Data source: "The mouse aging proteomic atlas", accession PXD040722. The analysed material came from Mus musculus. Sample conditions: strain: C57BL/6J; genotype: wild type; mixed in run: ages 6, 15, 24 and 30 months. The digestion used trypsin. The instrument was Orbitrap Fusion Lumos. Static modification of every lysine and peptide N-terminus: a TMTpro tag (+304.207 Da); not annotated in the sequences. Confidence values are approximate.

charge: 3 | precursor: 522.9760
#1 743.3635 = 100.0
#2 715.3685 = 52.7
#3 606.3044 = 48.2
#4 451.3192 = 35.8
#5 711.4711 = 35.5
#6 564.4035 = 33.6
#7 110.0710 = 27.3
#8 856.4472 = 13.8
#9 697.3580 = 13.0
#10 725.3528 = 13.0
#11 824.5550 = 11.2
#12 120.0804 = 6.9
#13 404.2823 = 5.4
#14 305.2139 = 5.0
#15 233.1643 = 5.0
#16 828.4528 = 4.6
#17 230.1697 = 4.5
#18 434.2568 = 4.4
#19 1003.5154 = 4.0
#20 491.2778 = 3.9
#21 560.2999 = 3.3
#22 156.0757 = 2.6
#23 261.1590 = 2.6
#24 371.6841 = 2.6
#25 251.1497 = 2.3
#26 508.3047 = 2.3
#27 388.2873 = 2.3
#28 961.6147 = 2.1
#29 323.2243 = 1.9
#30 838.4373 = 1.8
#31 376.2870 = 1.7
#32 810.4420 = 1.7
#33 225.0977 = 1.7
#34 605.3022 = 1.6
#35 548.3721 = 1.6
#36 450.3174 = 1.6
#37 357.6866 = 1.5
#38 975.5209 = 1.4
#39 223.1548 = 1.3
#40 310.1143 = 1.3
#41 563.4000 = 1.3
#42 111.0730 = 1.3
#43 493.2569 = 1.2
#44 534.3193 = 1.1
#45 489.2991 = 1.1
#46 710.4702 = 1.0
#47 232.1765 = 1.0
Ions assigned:
451.32 y1 +K
564.40 y2 +L
711.47 y3 +F
824.56 y4 +L
961.61 y5 +H
434.26 b1 +E
491.28 b2 +G
606.30 b3 +N[Deamidated]
743.36 b4 +H
856.45 b5 +L
1003.52 b6 +F
725.35 b4-H2O
838.44 b5-H2O
493.26 b6-H2O++
715.37 a4
828.45 a5
975.52 a6
223.15 internal-HL-CO
233.16 internal-LF-CO
251.15 internal-HL
261.16 internal-LF
310.11 internal-GN[Deamidated]H
110.07 imm(H)
120.08 imm(F)
305.21 whole tag
111.07 imm(H) isotope
Best match: EGN[Deamidated]HLFLK, high
Modified residues: deamidation on N3 | Molecular formula: C60[13C]14H117N13[15N]4O19 | Calculated mass: 1565.9063 Da | Mass error: -0.1 ppm | Bond coverage: 7 of 7 | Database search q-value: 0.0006 | Neutral mass: 1565.906 Da